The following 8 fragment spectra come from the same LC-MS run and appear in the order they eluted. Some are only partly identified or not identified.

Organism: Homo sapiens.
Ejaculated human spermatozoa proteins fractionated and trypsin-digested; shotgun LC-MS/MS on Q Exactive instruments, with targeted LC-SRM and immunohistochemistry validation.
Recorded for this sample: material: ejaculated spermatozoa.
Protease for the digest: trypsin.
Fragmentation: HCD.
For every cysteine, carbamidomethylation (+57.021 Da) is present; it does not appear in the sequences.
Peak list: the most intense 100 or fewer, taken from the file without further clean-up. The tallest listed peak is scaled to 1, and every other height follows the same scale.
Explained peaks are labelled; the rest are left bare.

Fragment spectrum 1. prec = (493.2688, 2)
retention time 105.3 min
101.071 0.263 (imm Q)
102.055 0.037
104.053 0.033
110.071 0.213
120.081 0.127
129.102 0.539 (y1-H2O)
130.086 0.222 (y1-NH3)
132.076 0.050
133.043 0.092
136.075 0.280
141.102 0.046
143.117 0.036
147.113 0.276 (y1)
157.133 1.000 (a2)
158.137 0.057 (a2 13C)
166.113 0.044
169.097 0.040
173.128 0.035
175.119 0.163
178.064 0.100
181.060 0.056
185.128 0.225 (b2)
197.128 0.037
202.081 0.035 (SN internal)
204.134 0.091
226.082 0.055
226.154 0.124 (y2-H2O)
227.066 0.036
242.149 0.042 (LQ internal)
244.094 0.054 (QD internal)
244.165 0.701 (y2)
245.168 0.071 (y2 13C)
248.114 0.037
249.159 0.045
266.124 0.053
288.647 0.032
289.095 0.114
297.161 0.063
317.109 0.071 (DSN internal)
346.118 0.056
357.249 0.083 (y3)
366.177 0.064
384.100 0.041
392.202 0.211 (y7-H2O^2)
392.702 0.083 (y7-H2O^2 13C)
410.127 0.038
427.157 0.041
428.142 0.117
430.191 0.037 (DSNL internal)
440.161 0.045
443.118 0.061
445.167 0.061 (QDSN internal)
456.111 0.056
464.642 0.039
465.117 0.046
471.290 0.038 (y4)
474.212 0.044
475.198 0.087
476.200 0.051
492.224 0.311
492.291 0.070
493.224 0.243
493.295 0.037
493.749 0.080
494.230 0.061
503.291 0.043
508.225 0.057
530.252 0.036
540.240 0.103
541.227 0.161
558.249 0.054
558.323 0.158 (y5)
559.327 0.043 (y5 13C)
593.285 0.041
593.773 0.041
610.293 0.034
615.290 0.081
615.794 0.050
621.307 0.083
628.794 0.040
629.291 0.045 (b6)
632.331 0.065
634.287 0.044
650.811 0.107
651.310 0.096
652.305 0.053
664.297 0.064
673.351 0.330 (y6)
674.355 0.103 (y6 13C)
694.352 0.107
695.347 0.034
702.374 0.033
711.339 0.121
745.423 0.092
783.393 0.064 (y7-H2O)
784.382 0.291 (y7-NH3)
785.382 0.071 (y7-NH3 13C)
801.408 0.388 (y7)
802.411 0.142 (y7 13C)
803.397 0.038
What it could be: {"ALQDSNLPK": "near certain"}
Intensity explained: 53%
Neutral mass: 984.523 Da
Order not shown by the fragments: A1-L2

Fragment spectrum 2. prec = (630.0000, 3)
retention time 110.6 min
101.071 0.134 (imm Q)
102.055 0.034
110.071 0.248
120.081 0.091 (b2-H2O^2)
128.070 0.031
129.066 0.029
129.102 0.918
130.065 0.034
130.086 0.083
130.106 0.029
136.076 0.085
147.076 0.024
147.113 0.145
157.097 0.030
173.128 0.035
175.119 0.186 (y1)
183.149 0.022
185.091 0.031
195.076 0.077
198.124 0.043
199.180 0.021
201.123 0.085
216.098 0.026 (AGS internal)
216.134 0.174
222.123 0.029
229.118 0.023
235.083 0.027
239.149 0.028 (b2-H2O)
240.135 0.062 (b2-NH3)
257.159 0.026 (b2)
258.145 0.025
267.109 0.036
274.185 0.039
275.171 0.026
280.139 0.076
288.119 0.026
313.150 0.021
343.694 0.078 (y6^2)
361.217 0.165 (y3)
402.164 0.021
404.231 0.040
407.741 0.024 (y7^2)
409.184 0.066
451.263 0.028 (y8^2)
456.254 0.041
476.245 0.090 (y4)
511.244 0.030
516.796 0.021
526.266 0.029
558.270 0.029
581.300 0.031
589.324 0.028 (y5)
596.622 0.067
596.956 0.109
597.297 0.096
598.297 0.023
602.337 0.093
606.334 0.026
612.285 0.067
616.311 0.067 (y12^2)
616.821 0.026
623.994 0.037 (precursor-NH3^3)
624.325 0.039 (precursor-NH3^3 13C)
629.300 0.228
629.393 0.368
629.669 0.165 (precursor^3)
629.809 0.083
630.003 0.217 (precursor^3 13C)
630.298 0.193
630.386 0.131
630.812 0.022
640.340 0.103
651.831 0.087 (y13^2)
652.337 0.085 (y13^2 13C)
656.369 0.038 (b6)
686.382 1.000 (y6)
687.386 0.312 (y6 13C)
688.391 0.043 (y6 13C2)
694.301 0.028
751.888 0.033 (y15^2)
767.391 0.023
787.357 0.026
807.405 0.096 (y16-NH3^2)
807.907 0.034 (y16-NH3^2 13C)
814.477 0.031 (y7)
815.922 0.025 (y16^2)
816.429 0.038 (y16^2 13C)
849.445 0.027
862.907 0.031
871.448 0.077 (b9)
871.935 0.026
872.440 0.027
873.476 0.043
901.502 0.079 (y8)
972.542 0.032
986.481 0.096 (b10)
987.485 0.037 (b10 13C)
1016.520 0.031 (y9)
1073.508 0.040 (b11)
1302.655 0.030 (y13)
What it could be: {"KQQSIAGSADSKPIDVSR at M+1": "very likely"}
Intensity explained: 44%
Neutral mass: 1886.978 Da (M+1 peak)
Order not shown by the fragments: K1-Q2, S4-I5, G7-A9, V16-S17

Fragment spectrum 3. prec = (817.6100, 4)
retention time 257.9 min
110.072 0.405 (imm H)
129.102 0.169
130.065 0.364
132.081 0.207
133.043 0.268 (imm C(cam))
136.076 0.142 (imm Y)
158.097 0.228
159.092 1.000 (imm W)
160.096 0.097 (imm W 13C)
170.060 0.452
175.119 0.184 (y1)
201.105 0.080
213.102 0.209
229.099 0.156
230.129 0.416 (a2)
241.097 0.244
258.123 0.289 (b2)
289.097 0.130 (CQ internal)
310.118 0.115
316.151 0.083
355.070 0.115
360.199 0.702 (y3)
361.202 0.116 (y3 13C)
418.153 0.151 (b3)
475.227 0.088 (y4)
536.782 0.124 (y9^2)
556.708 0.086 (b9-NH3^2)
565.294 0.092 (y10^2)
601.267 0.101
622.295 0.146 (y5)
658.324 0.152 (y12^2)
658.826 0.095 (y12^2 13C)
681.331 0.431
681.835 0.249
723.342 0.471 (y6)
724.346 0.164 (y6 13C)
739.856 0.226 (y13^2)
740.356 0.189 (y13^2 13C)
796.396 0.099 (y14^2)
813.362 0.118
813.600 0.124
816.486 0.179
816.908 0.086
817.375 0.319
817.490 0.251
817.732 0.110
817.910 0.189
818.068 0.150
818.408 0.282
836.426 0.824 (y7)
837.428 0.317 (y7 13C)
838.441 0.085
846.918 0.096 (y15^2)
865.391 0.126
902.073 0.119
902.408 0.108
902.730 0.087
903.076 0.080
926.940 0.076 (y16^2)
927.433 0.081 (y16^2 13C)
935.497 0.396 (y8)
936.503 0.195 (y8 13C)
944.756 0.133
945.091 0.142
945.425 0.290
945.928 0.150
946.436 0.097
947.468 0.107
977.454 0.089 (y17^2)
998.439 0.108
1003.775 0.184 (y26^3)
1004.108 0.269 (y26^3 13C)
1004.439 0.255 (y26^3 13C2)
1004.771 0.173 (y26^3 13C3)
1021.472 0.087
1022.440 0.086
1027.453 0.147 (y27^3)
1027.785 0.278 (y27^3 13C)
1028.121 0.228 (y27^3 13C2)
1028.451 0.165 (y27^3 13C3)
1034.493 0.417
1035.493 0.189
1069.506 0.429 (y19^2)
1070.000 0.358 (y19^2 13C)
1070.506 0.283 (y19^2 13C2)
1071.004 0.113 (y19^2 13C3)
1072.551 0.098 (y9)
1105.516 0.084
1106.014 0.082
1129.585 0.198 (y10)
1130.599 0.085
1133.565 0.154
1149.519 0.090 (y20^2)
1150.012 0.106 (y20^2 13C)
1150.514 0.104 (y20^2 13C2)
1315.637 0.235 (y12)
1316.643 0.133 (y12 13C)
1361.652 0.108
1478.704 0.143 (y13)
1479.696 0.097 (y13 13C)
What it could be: {"WACQQGTHCPSTCTLYGEGHVITFDGQR at M+1": "very likely"}
Intensity explained: 60%
Neutral mass: 3266.411 Da (M+1 peak)
Order not shown by the fragments: Q4-H8, P10-S11, G17-E18, G26-Q27

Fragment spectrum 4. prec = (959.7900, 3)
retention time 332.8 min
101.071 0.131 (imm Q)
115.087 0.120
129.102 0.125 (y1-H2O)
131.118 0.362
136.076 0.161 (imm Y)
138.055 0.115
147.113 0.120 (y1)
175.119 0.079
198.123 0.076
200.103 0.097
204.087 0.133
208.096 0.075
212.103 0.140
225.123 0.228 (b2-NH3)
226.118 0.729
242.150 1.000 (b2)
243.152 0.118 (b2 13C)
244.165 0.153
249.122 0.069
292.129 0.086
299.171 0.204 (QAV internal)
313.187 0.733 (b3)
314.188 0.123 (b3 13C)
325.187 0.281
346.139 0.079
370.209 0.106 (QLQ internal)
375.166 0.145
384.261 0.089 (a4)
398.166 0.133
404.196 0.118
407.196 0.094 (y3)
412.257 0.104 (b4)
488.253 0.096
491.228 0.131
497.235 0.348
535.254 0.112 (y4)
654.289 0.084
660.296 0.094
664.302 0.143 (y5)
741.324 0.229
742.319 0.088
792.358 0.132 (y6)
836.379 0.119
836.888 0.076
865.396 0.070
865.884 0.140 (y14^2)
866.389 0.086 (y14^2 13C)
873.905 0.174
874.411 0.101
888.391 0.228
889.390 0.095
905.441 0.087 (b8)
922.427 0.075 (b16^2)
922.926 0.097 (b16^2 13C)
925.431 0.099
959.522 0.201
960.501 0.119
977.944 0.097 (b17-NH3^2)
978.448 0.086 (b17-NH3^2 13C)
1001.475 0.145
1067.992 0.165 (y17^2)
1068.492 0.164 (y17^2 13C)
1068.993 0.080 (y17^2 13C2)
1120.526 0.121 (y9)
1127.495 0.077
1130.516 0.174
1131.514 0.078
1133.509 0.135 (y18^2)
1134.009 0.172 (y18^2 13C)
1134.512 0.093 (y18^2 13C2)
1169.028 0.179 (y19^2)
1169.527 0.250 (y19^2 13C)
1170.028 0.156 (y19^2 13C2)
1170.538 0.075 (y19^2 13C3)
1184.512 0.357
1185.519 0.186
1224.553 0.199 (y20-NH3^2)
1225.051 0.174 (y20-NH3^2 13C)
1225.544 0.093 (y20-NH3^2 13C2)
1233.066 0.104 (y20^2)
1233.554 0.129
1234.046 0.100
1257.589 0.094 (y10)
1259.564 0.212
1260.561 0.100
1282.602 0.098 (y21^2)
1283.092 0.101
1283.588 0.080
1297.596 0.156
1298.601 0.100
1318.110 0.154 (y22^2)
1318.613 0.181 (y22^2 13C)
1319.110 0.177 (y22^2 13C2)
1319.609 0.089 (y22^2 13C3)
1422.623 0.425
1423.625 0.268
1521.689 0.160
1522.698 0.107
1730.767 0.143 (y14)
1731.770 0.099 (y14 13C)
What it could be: {"LQAVQAMYQISQEEHSQLQEQMEK at M+1": "very likely"}
Intensity explained: 48%
Neutral mass: 2876.348 Da (M+1 peak)
Order not shown by the fragments: L1-Q2, Q9-I10, S11-E14, Q17-L18, M22-E23

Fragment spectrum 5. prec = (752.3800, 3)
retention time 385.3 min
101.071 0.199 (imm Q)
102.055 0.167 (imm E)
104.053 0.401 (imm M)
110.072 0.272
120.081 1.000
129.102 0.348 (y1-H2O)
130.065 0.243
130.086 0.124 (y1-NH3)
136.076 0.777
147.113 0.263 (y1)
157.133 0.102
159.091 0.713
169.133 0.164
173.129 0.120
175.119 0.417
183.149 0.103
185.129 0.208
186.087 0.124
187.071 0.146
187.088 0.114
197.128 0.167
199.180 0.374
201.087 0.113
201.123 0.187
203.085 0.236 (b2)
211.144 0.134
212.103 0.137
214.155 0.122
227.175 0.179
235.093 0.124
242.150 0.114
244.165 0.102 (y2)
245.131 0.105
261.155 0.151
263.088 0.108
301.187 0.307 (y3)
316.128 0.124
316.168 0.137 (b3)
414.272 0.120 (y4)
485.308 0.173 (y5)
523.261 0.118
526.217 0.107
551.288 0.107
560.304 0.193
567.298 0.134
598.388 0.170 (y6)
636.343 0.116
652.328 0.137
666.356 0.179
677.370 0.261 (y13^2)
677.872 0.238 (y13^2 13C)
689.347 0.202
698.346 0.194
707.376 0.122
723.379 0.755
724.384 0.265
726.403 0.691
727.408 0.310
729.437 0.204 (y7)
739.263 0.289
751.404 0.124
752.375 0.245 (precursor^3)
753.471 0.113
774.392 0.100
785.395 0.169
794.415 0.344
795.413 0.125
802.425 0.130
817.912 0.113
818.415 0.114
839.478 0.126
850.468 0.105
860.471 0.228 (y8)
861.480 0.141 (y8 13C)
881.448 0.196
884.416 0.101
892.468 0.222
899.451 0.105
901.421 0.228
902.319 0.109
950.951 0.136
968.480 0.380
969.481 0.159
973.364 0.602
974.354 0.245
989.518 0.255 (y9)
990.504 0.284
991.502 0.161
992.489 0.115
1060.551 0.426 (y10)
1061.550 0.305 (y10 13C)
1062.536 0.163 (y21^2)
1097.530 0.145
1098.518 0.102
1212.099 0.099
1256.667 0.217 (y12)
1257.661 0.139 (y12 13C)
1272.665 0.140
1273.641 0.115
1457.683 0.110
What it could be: {"MALSGQQQ[Deamidated]GPPVAEMMLALGPK": "long shot", "MALSGQQ[Deamidated]QGPPVAEMMLALGPK": "long shot", "MALSGQ[Deamidated]QQGPPVAEMMLALGPK": "long shot", "MALSGQQQGPPVAEMMLALGPK at M+1": "long shot"}
Neutral mass: 2254.118 Da

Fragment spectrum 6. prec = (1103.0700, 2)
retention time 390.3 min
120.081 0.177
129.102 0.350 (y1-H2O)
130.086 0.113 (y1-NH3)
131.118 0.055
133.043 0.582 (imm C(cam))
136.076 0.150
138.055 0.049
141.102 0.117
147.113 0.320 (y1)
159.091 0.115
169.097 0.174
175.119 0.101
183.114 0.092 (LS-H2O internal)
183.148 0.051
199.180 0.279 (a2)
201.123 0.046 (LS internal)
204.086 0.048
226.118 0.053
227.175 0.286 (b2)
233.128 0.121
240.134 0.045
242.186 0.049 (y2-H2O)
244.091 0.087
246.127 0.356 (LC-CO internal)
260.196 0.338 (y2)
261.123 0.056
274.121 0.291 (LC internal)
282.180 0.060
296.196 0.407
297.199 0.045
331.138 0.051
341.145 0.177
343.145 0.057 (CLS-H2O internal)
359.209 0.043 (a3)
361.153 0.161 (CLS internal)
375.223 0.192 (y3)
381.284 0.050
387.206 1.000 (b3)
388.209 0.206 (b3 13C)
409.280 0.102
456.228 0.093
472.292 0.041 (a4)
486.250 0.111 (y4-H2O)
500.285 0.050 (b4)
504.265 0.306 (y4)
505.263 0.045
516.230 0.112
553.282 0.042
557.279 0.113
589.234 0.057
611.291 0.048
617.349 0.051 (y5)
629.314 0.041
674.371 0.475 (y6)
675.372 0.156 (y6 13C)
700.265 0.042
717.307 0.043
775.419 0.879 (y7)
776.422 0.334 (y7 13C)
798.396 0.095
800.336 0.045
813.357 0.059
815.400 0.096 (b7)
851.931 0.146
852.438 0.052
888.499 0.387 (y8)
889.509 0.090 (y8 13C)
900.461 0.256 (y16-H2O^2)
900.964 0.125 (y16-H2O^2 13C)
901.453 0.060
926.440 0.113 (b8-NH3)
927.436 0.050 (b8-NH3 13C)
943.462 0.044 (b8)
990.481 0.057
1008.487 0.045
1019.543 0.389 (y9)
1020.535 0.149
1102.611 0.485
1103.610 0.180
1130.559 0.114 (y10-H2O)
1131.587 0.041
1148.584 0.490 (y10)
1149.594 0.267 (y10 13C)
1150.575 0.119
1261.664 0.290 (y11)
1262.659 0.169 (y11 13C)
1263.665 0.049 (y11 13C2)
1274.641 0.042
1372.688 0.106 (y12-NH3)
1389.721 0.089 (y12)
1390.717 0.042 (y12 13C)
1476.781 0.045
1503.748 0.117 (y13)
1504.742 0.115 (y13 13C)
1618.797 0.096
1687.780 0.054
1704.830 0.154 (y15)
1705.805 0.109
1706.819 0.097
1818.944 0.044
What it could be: {"ILCLSNNQIEMITGLEDLK at M+1": "very likely"}
Intensity explained: 68%
Neutral mass: 2204.125 Da (M+1 peak)
Order not shown by the fragments: S5-N6

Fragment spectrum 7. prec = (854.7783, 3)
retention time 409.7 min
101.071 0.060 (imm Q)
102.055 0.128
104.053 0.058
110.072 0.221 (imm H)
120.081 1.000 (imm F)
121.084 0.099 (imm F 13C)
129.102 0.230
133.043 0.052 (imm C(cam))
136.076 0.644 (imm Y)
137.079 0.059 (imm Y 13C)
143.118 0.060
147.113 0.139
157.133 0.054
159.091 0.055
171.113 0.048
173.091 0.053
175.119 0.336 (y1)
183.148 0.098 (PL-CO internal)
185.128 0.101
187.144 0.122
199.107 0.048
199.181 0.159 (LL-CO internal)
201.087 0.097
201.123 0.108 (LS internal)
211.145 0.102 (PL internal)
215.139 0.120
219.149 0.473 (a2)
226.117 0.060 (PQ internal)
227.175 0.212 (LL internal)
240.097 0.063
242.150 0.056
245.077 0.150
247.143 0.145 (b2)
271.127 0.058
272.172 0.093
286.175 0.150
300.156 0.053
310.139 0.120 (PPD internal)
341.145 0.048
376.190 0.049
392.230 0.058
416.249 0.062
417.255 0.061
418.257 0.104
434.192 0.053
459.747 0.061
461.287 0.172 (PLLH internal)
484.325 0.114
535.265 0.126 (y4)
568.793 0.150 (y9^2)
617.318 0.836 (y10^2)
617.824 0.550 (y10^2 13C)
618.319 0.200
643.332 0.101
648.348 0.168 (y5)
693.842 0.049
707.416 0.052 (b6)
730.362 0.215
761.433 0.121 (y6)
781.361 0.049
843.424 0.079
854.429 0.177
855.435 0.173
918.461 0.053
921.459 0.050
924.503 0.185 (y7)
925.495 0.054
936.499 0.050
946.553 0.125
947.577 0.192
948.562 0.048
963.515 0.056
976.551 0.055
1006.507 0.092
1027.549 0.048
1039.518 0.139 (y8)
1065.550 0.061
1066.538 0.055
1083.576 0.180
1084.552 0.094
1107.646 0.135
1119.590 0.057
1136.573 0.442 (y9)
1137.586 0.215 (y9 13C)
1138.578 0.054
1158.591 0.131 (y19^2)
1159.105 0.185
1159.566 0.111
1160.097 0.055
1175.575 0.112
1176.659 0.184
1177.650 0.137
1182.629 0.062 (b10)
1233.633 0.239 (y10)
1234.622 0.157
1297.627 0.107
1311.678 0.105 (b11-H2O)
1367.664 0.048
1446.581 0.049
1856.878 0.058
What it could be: {"VFPLLHPQYSFPPDYLLCLSR": "near certain"}
Intensity explained: 55%
Neutral mass: 2561.313 Da
Order not shown by the fragments: V1-F2, P3-H6, P7-S10, C18-S20

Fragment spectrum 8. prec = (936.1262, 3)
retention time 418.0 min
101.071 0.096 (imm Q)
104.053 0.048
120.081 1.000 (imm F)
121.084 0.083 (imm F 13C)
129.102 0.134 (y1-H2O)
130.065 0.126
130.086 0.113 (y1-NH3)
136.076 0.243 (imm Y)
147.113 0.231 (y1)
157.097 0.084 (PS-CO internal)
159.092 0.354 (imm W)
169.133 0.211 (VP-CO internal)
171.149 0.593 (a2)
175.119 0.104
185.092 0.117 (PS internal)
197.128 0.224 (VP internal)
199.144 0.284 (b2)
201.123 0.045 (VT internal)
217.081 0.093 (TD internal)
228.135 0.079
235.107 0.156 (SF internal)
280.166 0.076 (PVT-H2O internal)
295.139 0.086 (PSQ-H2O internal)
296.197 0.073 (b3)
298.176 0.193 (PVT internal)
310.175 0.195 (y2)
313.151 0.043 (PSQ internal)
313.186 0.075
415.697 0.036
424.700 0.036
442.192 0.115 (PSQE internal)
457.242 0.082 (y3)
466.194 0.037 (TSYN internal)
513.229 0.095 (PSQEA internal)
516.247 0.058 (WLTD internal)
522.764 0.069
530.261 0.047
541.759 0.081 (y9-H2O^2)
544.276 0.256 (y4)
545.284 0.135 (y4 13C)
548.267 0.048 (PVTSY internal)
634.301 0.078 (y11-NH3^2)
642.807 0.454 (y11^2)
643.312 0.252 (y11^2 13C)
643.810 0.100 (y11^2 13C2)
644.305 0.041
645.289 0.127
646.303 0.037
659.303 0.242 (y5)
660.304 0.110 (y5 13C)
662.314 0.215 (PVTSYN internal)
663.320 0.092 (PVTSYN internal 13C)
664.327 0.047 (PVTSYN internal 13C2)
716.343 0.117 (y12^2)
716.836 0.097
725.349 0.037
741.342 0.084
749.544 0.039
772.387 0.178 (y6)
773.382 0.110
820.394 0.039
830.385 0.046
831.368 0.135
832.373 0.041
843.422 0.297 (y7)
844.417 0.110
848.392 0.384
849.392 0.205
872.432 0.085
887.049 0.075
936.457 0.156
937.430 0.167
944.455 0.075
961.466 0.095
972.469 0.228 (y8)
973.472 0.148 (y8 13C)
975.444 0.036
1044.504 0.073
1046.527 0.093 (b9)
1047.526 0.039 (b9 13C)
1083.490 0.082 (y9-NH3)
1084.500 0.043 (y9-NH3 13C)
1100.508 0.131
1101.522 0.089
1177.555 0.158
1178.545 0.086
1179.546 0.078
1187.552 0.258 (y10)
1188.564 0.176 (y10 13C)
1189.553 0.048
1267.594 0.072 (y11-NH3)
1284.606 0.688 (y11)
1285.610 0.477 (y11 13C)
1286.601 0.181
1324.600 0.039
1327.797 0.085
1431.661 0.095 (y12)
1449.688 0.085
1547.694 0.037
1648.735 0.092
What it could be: {"VVPVTSYNWLTDFPSQEALDSFYK": "near certain"}
Intensity explained: 72%
Neutral mass: 2805.357 Da
Order not shown by the fragments: V4-W9, L10-D12, S15-Q16